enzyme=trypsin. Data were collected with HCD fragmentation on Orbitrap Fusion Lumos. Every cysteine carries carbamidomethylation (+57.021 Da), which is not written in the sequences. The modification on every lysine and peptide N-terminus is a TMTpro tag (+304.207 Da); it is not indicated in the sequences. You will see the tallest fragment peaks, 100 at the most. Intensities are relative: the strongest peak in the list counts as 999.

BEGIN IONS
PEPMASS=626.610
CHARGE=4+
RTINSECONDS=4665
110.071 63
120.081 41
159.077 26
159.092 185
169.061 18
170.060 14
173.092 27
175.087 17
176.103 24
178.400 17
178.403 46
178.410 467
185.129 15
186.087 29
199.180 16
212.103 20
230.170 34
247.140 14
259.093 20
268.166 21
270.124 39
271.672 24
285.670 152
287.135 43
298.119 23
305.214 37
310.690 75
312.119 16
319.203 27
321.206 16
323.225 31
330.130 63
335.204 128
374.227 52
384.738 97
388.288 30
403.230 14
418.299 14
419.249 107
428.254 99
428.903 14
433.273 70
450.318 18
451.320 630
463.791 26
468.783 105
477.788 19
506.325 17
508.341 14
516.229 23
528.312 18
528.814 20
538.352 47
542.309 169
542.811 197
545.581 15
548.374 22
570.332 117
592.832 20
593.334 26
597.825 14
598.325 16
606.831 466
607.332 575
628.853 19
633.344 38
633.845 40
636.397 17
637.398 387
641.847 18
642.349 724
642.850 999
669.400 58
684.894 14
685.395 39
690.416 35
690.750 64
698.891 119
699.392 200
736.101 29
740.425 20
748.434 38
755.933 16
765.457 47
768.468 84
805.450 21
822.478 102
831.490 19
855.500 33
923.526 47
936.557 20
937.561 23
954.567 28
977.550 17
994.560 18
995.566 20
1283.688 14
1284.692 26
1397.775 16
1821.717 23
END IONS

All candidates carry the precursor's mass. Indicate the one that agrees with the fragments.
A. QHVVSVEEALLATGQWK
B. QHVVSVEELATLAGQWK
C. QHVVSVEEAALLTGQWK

It is A, QHVVSVEEALLATGQWK. How many b and y ions does each candidate match? 23 for A, 19 for B and 21 for C.

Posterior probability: 99%
Peak labels: 110.071 [imm H] | 159.077 [TG internal] | 159.092 [imm W] | 173.092 [AT internal] | 185.129 [AL internal] | 186.087 [GQ internal] | 259.093 [EE internal] | 285.670 [b2++] | 287.135 [TGQ internal] | 305.214 [whole tag] | 310.690 [y2-NH3++] | 312.119 [EEA-H2O internal] | 319.203 [y2++] | 330.130 [EEA internal] | 335.204 [b3++] | 384.738 [b4++] | 403.230 [y4-NH3++] | 419.249 [b5-H2O++] | 428.254 [b5++] | 433.273 [b1] | 451.320 [y1] | 468.783 [b6-H2O++] | 477.788 [b6++] | 542.309 [b7++] | 542.811 [b7++ isotope] | 570.332 [b2] | 597.825 [b8-H2O++] | 598.325 [b8-H2O++ isotope] | 606.831 [b8++] | 607.332 [b8++ isotope] | 633.344 [b9-H2O++] | 633.845 [b9-H2O++ isotope] | 637.398 [y2] | 642.349 [b9++] | 642.850 [b9++ isotope] | 669.400 [b3] | 698.891 [b10++] | 699.392 [b10++ isotope] | 748.434 [y3-NH3] | 765.457 [y3] | 768.468 [b4] | 805.450 [y4-NH3] | 822.478 [y4] | 855.500 [b5] | 923.526 [y5] | 936.557 [b6-H2O] | 937.561 [b6-H2O isotope] | 954.567 [b6] | 994.560 [y6] | 995.566 [y6 isotope] | 1283.688 [b9]